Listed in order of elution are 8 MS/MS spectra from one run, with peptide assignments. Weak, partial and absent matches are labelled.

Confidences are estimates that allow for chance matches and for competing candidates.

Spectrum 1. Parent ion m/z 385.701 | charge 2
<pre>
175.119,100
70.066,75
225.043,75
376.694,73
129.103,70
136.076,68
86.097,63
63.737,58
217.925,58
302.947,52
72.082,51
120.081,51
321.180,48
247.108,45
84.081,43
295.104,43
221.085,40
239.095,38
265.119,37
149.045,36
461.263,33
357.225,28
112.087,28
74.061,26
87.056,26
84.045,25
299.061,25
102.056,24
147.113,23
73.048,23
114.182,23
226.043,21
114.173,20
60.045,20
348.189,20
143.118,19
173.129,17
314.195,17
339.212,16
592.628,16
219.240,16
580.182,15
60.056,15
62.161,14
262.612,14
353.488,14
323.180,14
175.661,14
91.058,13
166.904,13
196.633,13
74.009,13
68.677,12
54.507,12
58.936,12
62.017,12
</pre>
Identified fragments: none made
Likeliest peptide: unidentified

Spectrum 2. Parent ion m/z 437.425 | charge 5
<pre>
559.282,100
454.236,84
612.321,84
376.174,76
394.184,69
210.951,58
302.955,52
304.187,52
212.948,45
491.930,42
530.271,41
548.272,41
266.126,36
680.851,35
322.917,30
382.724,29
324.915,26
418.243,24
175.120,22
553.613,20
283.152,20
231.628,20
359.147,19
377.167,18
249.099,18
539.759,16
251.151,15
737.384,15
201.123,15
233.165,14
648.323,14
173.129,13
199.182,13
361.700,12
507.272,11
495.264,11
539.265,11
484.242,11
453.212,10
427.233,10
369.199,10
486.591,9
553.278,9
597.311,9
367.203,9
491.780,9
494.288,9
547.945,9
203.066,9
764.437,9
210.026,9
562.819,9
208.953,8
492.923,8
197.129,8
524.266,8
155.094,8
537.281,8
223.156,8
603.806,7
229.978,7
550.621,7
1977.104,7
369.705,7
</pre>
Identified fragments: 175.12 y1 +R | 494.29 y3 +YR | 304.19 y4(2+) +I | 361.70 y5(2+) +D | 484.24 y7(2+) +NM | 548.27 y8(2+) +Q | 612.32 y9(2+) +K | 680.85 y10(2+) +H | 454.24 y10(3+) | 737.38 y11(2+) +L | 491.93 y11(3+) | 530.27 y12(3+) +D | 559.28 y13(3+) +S | 266.13 b2 +HQ | 394.18 b3 +Q | 507.27 b4 +L | 539.27 y8-H2O(2+) | 539.76 y8-NH3(2+) | 603.81 y9-NH3(2+) | 249.10 b2-NH3 | 376.17 b3-H2O | 173.13 internal-LS-CO | 201.12 internal-LS | 203.07 internal-SD | 223.16 internal-LH-CO | 251.15 internal-LH | 453.21 internal-SDLH
Likeliest peptide: HQQLSDLHKQNMDIYRR picked at isotope +1
Est. probability: 0.90
Also possible: -
Theoretical neutral mass: 2181.0862 Da

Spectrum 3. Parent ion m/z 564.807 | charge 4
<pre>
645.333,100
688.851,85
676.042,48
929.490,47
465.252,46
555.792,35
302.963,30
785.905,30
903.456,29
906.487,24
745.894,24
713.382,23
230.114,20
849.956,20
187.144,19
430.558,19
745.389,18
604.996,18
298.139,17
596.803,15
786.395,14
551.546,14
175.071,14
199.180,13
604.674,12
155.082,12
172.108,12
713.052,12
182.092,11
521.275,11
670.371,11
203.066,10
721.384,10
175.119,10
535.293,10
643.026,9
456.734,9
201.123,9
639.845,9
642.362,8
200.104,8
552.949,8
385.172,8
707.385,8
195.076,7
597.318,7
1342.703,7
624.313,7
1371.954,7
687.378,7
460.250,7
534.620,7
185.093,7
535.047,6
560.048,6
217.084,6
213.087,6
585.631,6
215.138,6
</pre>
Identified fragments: none made
Likeliest peptide: unidentified

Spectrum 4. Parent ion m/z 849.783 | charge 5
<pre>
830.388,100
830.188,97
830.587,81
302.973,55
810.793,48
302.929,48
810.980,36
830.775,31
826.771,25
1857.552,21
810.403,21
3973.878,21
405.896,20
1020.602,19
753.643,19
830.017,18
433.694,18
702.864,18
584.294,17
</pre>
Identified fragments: none made
Likeliest peptide: not identified

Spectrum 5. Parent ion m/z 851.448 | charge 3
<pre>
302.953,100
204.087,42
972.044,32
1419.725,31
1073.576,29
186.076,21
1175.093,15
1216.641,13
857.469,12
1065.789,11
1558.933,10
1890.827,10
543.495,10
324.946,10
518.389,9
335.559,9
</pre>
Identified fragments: none made
Likeliest peptide: no reliable match

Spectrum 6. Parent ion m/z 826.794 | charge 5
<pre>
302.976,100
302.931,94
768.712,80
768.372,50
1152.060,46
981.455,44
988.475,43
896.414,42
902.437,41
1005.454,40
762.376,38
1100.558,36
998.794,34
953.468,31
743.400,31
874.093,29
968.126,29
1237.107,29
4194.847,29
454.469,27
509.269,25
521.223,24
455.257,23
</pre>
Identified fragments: none made
Likeliest peptide: not identified

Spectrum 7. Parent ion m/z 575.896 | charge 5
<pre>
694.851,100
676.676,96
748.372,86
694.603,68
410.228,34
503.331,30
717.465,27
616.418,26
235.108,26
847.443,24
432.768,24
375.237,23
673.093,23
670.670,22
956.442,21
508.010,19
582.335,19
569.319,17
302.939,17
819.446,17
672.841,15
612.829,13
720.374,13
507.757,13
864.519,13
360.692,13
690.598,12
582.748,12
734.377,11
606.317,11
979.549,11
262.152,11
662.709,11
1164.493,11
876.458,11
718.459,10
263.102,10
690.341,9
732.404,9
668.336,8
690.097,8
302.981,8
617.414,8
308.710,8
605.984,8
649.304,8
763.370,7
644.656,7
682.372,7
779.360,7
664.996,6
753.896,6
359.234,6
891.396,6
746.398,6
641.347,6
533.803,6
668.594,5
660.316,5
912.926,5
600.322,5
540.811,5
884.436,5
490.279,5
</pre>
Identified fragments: none made
Likeliest peptide: unassigned

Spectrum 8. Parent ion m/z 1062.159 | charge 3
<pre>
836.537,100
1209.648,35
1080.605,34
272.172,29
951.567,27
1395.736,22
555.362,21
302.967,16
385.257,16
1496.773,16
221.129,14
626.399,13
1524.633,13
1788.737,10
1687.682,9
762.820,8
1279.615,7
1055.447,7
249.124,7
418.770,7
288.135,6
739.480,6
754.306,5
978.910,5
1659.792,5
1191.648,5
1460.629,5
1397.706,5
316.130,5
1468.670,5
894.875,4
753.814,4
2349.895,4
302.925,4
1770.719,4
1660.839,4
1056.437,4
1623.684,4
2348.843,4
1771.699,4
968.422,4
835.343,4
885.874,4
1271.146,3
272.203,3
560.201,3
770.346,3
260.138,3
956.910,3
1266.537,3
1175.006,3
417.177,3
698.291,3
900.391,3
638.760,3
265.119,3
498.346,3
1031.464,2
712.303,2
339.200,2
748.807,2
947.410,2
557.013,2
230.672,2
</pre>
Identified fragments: 272.17 y2 +PR | 385.26 y3 +I | 498.35 y4 +I | 555.36 y5 +G | 626.40 y6 +A | 739.48 y7 +L | 836.54 y8 +P | 418.77 y8(2+) | 951.57 y9 +D | 1080.61 y10 +E | 1209.65 y11 +E | 1395.74 y12 +W | 1496.77 y13 +T | 1279.62 y22(2+) | 249.12 b2 +TF | 968.42 b8 | 1055.45 b9 +S | 1266.54 b11 +PN | 698.29 b12(2+) +E | 1524.63 b13 +E | 762.82 b13(2+) | 1687.68 b14 +Y | 1788.74 b15 +T | 894.88 b15(2+) | 1191.65 y11-H2O | 1460.63 b13-CH4SO | 753.81 b13-H2O(2+) | 754.31 b13-NH3(2+) | 1623.68 b14-CH4SO | 835.34 b14-H2O(2+) | 1770.72 b15-H2O | 1771.70 b15-NH3 | 885.87 b15-H2O(2+) | 978.91 b16-H2O(2+) | 221.13 a2 | 260.14 internal-TW-CO | 265.12 internal-YT | 288.14 internal-TW | 316.13 internal-WE | 339.20 internal-PLAG | 417.18 internal-TWE | 560.20 internal-WEED
Likeliest peptide: TFTM(+15.99)EGERSPNEEYTWEEDPLAGIIPR picked at isotope +1
Est. probability: 0.90
Also possible: -
Theoretical neutral mass: 3182.4503 Da

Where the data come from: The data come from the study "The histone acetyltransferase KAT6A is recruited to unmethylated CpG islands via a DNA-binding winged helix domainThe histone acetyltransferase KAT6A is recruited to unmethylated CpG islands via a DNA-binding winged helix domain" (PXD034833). Species sampled: Homo sapiens. Affinity purification–mass spectrometry to identify interaction partners of the histone acetyltransferase KAT6A. FLAG-HA-tagged wild-type KAT6A, a winged helix WH1 KQ-AA DNA-binding mutant and a FLAG-HA-GFP control were stably expressed in HEK293 cells and immunoprecipitated, in biological triplicates. Recorded for this sample: strain: HEK293; material: cells; extract: FLAG immunoprecipitation. Digestion was done with trypsin. The instrument was Q Exactive HF, and the fragmentation method was HCD.